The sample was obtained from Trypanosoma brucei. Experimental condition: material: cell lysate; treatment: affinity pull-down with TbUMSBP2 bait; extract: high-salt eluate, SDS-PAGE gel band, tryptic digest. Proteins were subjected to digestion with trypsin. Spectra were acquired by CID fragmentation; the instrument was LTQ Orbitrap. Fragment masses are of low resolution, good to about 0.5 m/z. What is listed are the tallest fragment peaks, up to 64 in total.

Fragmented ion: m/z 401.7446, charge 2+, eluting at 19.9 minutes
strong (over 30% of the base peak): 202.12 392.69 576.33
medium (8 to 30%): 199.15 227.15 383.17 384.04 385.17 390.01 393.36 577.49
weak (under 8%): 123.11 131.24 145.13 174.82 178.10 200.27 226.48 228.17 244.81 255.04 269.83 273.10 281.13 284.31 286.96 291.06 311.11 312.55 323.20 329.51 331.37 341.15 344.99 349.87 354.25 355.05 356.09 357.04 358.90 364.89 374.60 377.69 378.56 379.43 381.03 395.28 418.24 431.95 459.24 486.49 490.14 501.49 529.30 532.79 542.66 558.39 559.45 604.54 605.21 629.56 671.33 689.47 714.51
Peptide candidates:
1. LIGTSGVR: very strong, 99%
Chemical formula: C34H63N11O11 | Monoisotopic mass: 801.4709 Da | Precursor error: +4.7 ppm | Cleavages seen: 4 of 7 | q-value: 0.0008 | Protein match: Uncharacterized protein (Tb09.160.0910, Q38FU7) | Residues: 262-269 | Neutral mass: 801.475 Da | Order not shown by the fragments: G3-T4, S5-G6, V7-R8
Marked peaks:
199.15 a2
227.15 b2
392.69 precursor-H2O++
418.24 y4
529.30 b6
558.39 y6-H2O
559.45 y6-H2O isotope
576.33 y6
577.49 y6 isotope
689.47 y7